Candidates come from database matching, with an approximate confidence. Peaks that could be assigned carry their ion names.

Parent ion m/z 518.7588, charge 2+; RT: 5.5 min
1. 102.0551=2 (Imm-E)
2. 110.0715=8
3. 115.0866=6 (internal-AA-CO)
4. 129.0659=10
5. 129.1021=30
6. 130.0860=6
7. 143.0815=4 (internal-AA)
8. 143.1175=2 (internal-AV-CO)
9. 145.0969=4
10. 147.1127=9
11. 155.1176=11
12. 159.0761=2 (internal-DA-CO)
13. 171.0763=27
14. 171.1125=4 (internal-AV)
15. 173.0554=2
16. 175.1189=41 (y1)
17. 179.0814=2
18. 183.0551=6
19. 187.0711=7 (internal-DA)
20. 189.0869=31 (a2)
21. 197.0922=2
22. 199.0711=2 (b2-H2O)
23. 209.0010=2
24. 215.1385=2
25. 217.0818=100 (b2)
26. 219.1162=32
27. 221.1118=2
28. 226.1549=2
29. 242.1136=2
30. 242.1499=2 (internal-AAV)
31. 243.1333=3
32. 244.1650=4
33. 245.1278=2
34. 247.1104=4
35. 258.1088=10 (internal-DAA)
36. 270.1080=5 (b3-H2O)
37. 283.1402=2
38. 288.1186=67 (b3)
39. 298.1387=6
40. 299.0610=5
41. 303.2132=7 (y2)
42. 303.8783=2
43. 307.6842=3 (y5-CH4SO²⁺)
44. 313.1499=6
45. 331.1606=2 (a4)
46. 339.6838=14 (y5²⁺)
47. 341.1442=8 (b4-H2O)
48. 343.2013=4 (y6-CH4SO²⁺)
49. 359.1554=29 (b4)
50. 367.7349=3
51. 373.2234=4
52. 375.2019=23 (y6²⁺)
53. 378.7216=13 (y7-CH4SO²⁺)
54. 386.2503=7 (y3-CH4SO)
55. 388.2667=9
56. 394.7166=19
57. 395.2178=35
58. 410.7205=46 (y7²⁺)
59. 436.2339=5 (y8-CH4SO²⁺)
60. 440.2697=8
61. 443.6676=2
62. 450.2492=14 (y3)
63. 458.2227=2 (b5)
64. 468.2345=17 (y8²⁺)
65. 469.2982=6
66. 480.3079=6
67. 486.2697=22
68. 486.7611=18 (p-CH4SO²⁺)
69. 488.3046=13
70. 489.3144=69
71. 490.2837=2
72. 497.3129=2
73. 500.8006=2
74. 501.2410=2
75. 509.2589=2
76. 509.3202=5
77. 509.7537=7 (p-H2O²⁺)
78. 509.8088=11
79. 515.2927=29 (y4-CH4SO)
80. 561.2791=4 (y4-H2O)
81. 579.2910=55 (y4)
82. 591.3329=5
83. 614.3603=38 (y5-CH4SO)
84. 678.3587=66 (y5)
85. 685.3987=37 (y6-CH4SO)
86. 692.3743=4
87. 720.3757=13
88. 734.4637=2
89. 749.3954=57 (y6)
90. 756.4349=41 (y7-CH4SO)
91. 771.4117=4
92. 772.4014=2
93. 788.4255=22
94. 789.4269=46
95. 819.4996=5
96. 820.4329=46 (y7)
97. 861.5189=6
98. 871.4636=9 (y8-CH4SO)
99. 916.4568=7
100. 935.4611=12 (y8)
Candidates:
* TDAAVEM(+15.99)KR, 99%
Elemental formula: C41H73N13O16S; Theoretical neutral mass: 1035.5019 Da; Precursor mass error: +1.1 ppm; Share of listed intensity explained: 63%; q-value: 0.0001; Measured neutral mass: 1035.503 Da; Order not fixed by the main ion series: none

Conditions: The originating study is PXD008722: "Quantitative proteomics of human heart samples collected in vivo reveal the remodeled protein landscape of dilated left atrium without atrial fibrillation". The sample derives from Homo sapiens. Sample details: material: right atrium biopsy; clinical group: mitral valve regurgitation; fraction: 8. Digestion of the proteins employed trypsin. The measurements used Q Exactive as the mass spectrometer and HCD for fragmentation.